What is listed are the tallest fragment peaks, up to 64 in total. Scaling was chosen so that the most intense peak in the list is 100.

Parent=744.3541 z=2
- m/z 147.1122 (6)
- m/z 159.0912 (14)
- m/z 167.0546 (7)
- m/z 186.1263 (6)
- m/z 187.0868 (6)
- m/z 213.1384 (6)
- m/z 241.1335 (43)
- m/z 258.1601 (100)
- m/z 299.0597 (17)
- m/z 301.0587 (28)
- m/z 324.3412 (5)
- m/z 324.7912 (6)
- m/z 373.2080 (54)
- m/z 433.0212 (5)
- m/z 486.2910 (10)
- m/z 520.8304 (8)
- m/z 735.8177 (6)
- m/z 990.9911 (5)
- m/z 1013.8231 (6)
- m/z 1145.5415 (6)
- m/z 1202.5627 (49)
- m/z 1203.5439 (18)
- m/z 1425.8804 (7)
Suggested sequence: WVGASENEELPEK
Assignment confidence: 0.90
Modified residues: none; Molecular formula: C65H98N16O24; Share of listed intensity explained: 57%; Protein match: CHK kinase-like domain-containing protein (CELE_F58B4.5, Q20974); Protein positions: 60-72; Protein's organism: Caenorhabditis elegans; Neutral mass: 1486.694 Da; Order not fixed by the main ion series: W1-V2, A4-E9, P11-E12
Assignments:
* 147.1122 = y1
* 159.0912 = imm W
* 258.1601 = a2
* 373.2080 = y3
* 486.2910 = y4
* 1145.5415 = y10
* 1202.5627 = y11

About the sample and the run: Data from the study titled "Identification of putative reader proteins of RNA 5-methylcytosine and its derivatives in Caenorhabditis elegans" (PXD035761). Organism: Caenorhabditis elegans. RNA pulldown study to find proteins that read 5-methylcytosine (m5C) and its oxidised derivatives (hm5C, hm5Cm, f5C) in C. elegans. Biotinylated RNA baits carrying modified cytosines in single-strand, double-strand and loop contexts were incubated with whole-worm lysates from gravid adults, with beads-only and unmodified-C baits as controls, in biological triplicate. Protein digestion was performed with trypsin. The experiment used Q Exactive as its mass spectrometer. The peak lists were processed by MaxQuant, which moves fragments of known charge to their 1+ m/z.